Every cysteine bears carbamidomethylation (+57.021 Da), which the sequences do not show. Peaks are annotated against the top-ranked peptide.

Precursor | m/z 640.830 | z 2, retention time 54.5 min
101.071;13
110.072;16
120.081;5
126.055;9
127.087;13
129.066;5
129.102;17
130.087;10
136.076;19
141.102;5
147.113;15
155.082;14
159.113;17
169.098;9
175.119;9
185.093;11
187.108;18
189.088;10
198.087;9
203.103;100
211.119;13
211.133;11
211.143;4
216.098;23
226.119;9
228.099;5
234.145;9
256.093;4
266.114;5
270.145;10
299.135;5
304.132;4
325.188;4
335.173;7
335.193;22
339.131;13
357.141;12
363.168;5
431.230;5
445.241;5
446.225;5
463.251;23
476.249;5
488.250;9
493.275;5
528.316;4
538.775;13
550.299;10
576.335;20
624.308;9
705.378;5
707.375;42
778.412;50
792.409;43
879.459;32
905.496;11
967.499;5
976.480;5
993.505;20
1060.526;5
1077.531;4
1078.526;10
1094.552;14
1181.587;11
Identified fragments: y1 = 147.11, y2 = 234.15, y3 = 335.19, y4 = 463.25, y5 = 576.34, y6 = 707.38, y7 = 778.41, y8 = 879.46, y9 = 993.51, y10 = 1094.55, y11 = 1181.59, b2 = 187.11, y1-H2O = 129.10, y1-NH3 = 130.09, y4-H2O = 445.24, y4-NH3 = 446.23, y8-H2O^2+ = 431.23, y9-NH3 = 976.48, y9-H2O^2+ = 488.25, y10-NH3 = 1077.53, y10-H2O^2+ = 538.78, b2-H2O = 169.10, b3-H2O = 270.15, a2 = 159.11, int(ST) = 189.09, int(TN-H2O) = 198.09, int(TN) = 216.10, int(TAM) = 304.13, imm Q = 101.07
Potential peptides:
* VSTNTAMIQTSK: 0.99
Modifications: none
Elemental formula: C52H93N15O20S
Monoisotopic mass: 1279.6442 Da
Bond coverage: 11 of 11
Protein: Keratin, type I cytoskeletal 13 (KRT13, P13646)
Position in protein: 307-318
Organism: Homo sapiens
Order not fixed by the main ion series: none

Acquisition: Sample origin: Homo sapiens. Spectra were acquired by HCD fragmentation.